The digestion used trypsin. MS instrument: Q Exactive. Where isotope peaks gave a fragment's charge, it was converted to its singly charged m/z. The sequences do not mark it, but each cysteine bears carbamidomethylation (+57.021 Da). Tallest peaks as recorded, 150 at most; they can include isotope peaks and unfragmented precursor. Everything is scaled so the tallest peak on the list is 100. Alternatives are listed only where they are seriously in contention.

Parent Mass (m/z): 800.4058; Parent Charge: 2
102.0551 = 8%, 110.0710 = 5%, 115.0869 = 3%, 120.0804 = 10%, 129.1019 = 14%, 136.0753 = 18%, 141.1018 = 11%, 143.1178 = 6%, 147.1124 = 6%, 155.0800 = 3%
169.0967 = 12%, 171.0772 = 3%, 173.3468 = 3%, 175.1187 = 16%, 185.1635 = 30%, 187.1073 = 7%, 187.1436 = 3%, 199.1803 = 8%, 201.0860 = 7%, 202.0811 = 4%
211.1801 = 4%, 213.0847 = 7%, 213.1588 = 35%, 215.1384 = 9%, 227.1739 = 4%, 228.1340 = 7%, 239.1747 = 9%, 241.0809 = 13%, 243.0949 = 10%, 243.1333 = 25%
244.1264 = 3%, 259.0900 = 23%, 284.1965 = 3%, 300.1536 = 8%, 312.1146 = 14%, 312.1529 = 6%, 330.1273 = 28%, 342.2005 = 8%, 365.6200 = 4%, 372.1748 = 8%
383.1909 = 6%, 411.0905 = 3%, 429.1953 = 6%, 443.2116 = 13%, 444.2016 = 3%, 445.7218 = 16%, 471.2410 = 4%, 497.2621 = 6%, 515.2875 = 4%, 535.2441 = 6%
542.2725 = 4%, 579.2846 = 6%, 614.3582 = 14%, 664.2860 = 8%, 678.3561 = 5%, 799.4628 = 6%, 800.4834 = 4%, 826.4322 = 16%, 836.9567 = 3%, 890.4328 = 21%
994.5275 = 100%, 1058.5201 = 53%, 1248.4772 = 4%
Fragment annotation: 175.12 y1 +R, 579.28 y5, 678.36 y6 +V, 890.43 y8 +PD, 445.72 y8^2, 1058.52 y10 +PA, 213.16 b2 +VL, 342.20 b3 +E, 471.24 b4 +E, 542.27 b5 +A, 515.29 y5-CH4SO, 614.36 y6-CH4SO, 826.43 y8-CH4SO, 994.53 y10-CH4SO, 185.16 a2, 312.11 internal-EEA-H2O, 312.15 internal-PDV, 330.13 internal-EEA, 372.17 internal-LEE, 383.19 internal-APDV, 443.21 internal-LEEA, 102.06 E immonium
Peptide: VLEEAPAPDVSVAM[+15.9949]R 0.99
Precursor mass error: -0.2 ppm
Explained intensity: 58%
Backbone bonds with an ion: 8 of 14
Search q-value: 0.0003
Observed mass: 1598.797 Da
Residues the ladder does not order: V1-L2, P6-A7, P8-D9, S11-M14